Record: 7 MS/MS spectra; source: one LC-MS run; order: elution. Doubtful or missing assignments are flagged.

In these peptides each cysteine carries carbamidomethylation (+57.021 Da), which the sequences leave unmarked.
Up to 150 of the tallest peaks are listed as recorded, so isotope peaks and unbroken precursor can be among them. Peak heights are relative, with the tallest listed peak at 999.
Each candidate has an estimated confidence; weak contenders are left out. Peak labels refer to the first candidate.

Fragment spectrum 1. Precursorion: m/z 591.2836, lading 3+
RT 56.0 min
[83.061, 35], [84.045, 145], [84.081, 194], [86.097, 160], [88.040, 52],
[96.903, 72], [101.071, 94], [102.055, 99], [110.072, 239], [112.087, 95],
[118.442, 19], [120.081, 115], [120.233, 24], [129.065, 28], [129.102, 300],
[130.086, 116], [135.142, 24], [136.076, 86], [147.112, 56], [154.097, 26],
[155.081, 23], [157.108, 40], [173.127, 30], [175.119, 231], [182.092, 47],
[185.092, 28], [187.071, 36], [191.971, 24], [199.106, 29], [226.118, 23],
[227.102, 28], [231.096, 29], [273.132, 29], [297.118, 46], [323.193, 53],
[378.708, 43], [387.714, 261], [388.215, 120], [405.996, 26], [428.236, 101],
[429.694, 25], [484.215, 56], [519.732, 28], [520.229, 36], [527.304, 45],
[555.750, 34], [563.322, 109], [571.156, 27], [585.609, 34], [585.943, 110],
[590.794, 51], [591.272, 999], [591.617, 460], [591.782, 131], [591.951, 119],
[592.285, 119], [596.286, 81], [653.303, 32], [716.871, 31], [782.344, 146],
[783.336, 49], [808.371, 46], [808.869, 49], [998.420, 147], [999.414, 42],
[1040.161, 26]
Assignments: 175.119 = y1+ | 323.193 = y5++ | 387.714 = y6++ | 808.371 = y13++ | 596.286 = b4+ | 653.303 = b5+ | 782.344 = b6+ | 998.420 = b8+ | 157.108 = y1-H2O+ | 428.236 = y3-NH3+ | 527.304 = y4-NH3+ | 378.708 = y6-H2O++ | 585.609 = precursor-NH3+++ | 84.045 = Imm-E-H2O | 88.040 = Imm-D | 102.055 = Imm-E | 112.087 = Imm-R-NH3 | 120.081 = Imm-F | 136.076 = Imm-Y | 388.215 = y6++ isotope | 808.869 = y13++ isotope
Candidate: REYFGETDETVNRR, 99%
Cleavages seen: 7 of 13 | Precursor neutral mass: 1770.829 Da

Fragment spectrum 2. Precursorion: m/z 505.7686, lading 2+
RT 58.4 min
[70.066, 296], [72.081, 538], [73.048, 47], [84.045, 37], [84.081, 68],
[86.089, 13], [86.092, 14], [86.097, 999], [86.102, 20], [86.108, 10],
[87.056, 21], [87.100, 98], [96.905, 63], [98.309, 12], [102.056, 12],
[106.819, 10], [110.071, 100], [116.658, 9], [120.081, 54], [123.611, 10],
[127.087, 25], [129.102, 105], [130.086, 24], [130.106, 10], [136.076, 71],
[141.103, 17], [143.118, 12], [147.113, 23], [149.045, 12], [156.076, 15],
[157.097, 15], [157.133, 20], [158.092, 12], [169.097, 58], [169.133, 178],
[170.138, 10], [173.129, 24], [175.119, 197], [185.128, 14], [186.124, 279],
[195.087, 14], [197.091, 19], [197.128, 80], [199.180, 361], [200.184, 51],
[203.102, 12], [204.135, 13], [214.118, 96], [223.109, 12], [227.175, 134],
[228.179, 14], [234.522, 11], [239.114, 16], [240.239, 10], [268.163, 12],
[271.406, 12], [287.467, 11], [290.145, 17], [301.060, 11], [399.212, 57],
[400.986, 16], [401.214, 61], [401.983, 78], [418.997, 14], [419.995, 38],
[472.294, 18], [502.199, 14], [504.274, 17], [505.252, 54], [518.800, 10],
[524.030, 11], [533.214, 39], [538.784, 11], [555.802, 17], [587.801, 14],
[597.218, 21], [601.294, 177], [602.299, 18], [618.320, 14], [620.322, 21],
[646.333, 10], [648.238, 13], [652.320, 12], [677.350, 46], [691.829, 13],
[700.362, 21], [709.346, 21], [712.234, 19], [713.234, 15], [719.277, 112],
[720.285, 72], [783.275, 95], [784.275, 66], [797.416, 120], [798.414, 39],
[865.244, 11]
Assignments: 175.119 = y1+ | 401.214 = y3+ | 601.294 = y5+ | 700.362 = y6+ | 797.416 = y7+ | 399.212 = y7++ | 214.118 = b2+ | 158.092 = y1-NH3+ | 197.091 = b2-NH3+ | 87.056 = a1+ | 186.124 = a2+ | 268.163 = int PVA | 70.066 = Imm-P | 72.081 = Imm-V | 84.045 = Imm-E-H2O | 102.056 = Imm-E | 602.299 = y5+ isotope | 798.414 = y7+ isotope
Candidate: NVPVAEPER, 60%
Precursor neutral mass: 1009.523 Da

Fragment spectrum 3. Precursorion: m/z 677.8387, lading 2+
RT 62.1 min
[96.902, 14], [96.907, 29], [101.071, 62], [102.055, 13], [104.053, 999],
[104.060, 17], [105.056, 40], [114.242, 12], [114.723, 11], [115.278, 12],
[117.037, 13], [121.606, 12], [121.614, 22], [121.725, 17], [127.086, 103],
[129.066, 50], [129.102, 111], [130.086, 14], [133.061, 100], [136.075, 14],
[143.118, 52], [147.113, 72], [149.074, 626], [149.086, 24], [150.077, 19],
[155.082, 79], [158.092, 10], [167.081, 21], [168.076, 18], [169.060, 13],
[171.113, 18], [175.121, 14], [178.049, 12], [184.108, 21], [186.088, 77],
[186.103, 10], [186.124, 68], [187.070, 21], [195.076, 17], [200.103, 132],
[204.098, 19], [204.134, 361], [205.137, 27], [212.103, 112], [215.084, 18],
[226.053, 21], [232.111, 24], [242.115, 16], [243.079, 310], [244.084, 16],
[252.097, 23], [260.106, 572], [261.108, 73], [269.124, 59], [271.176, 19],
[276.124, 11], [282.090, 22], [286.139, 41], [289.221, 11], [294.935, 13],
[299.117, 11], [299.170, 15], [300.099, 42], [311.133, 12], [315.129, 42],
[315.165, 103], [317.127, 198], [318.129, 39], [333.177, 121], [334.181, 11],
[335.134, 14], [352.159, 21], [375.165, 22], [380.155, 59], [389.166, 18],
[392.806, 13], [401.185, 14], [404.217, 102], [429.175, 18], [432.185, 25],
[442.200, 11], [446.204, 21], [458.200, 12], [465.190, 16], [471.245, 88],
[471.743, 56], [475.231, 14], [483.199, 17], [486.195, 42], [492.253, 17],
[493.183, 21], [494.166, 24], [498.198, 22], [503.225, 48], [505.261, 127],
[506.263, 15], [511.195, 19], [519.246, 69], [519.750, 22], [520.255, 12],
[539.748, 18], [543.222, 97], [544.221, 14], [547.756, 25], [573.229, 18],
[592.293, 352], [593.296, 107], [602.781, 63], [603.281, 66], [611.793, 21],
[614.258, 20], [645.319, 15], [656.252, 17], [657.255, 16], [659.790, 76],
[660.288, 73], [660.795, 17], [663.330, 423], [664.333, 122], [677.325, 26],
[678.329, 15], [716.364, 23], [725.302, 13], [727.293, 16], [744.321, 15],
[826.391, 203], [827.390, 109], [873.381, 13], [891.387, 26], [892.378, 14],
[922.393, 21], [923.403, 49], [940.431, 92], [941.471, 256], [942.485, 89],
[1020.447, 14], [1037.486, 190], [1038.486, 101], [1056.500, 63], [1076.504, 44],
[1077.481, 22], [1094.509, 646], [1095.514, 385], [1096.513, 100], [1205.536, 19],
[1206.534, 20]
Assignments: none
Candidate: unassigned
Precursor neutral mass: 1353.663 Da

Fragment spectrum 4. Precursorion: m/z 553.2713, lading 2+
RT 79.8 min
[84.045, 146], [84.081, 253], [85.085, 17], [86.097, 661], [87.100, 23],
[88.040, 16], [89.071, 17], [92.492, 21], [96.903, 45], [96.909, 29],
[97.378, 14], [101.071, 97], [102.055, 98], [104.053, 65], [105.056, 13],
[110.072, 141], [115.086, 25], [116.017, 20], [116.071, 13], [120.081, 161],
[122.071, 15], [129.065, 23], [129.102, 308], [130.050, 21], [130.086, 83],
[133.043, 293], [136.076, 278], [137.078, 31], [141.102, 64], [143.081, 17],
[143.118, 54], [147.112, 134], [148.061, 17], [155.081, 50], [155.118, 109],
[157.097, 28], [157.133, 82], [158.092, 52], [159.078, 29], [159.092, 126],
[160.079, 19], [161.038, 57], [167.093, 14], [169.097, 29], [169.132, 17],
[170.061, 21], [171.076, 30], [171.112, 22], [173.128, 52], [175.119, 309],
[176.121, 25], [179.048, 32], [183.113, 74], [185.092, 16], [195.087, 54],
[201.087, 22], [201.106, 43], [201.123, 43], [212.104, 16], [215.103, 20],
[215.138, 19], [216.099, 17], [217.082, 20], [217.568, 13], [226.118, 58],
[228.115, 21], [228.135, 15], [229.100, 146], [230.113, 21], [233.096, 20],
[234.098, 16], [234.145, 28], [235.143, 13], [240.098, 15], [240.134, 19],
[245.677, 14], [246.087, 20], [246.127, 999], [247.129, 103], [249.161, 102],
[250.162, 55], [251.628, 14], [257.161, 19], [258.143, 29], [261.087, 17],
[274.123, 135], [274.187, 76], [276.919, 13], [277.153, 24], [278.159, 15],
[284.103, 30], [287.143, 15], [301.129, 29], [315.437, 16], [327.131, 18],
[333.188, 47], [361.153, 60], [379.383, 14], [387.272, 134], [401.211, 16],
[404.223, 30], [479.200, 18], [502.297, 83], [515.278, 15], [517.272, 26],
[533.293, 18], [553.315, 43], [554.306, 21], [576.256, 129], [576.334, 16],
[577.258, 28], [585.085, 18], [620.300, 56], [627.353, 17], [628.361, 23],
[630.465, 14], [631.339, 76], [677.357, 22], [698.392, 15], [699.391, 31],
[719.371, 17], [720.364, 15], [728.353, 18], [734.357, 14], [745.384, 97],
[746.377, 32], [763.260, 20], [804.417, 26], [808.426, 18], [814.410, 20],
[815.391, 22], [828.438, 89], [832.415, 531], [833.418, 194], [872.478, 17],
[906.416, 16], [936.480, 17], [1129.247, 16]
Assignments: 175.119 = y1+ | 274.187 = y2+ | 387.272 = y3+ | 502.297 = y4+ | 631.339 = y5+ | 229.100 = b2+ | 158.092 = y1-NH3+ | 257.161 = y2-NH3+ | 201.106 = a2+ | 84.045 = Imm-E-H2O | 86.097 = Imm-L/I | 88.040 = Imm-D | 102.055 = Imm-E | 104.053 = Imm-M | 87.100 = Imm-L/I isotope | 105.056 = Imm-M isotope | 176.121 = y1+ isotope
Candidate: MPM[Oxidation]VEDLVR, 80%
Precursor neutral mass: 1104.528 Da

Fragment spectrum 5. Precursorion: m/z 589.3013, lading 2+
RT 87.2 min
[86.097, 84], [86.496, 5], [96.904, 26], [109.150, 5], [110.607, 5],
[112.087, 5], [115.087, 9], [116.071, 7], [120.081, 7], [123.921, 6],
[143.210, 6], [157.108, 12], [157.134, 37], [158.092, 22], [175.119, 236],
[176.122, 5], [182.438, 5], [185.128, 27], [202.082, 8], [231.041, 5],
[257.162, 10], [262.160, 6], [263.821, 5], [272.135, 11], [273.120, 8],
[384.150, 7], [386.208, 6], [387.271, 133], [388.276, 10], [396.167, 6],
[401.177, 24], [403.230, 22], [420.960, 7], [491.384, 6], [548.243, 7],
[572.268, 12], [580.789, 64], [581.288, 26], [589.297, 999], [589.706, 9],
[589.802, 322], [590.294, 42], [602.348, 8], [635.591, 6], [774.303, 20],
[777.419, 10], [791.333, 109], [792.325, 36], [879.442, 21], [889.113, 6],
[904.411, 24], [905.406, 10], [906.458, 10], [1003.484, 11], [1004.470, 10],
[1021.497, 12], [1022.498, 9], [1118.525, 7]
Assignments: none
Candidate: no reliable match
Precursor neutral mass: 1176.588 Da

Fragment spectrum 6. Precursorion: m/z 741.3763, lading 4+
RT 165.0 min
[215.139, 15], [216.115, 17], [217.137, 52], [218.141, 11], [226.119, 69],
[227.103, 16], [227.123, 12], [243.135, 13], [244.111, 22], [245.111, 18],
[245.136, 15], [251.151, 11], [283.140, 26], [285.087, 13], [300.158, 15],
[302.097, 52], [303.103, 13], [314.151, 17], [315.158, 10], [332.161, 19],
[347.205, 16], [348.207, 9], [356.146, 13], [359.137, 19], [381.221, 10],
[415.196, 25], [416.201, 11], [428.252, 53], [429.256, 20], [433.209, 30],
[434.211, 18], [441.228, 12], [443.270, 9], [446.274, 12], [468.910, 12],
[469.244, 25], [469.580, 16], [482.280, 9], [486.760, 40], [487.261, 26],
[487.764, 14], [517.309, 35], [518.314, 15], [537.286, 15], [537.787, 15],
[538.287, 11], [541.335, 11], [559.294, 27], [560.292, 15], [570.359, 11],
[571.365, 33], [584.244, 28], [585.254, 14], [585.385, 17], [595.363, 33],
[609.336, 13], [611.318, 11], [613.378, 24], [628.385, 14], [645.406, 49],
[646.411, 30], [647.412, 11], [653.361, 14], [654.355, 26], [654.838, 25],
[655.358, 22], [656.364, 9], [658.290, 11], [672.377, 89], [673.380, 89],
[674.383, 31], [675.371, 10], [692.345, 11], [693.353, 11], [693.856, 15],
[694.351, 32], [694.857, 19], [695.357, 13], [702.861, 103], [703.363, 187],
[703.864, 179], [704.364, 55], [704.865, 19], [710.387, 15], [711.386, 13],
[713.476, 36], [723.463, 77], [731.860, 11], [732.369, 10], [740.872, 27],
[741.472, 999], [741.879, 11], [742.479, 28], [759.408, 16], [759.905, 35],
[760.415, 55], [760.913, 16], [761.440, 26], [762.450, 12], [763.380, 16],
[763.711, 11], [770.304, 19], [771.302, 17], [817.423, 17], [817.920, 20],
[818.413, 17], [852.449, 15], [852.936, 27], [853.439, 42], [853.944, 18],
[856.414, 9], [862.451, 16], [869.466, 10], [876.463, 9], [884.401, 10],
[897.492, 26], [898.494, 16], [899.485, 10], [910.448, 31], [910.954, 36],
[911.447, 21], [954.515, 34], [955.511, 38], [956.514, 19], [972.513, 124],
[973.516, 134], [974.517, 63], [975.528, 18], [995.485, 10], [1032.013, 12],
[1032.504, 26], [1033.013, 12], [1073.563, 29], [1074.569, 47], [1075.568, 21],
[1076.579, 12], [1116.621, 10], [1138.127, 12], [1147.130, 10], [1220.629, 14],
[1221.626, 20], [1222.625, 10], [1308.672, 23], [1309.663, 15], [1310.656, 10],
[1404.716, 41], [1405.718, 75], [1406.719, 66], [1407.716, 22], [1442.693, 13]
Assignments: none
Candidate: not identified
Precursor neutral mass: 2961.476 Da

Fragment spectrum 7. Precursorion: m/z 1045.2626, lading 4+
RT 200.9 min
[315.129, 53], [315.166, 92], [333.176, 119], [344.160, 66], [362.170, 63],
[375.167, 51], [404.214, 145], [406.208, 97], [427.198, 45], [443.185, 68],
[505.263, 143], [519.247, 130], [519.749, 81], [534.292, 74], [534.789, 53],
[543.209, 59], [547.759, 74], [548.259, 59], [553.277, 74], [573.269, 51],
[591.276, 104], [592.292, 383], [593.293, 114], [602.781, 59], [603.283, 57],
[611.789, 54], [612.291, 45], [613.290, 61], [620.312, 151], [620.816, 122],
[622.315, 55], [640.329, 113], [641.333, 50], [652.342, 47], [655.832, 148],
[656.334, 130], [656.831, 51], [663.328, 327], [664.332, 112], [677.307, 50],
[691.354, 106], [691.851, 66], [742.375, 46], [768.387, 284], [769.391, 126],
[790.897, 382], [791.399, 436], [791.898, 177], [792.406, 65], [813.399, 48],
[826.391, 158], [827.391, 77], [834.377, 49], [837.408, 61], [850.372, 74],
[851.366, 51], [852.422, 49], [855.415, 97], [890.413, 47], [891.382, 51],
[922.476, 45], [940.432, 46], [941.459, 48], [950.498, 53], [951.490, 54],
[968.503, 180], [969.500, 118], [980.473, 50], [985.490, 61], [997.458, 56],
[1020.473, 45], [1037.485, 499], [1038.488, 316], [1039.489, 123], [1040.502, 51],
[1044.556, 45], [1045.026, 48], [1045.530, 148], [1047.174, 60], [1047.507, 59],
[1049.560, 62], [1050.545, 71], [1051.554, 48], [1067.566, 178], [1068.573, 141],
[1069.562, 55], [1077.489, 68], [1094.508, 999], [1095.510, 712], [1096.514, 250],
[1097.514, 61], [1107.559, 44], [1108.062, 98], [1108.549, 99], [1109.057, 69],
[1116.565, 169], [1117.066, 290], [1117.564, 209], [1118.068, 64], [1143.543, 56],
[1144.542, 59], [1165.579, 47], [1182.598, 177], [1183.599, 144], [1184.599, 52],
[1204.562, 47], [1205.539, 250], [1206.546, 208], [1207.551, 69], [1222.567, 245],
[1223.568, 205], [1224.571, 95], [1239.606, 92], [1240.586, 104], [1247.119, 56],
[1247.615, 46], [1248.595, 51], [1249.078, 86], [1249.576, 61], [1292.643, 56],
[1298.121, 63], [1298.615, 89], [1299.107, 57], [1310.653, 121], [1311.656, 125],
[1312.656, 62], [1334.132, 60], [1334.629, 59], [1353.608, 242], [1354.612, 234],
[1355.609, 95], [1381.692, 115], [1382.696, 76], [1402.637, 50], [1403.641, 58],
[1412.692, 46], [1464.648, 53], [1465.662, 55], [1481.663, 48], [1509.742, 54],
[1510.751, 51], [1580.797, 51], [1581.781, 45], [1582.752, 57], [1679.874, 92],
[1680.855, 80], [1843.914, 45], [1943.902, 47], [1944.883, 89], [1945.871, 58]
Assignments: none
Candidate: none found
Precursor neutral mass: 4177.021 Da

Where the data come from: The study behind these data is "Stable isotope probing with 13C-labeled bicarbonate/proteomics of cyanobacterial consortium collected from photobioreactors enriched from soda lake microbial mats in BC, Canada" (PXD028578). Stable isotope probing with 13C-bicarbonate combined with metaproteomics was used to follow carbon transfer from the cyanobacterium Candidatus Phormidium alkaliphilum to heterotrophic members of an alkaliphilic soda-lake consortium. Cultures from a stirred photobioreactor received 2% 13C bicarbonate under a 16:8 h light:dark cycle. Samples were taken initially and at the end of each day and night over two days. Recorded for this sample: organism: cyanobacterial consortium (Candidatus Phormidium alkaliphilum with heterotrophic bacteria); material: cell pellet; treatment: 13C-bicarbonate (2% 13C); setting: stirred photobioreactor, 16:8 h light:dark. Digestion enzyme: trypsin. Note that the data were acquired on Q Exactive with HCD fragmentation.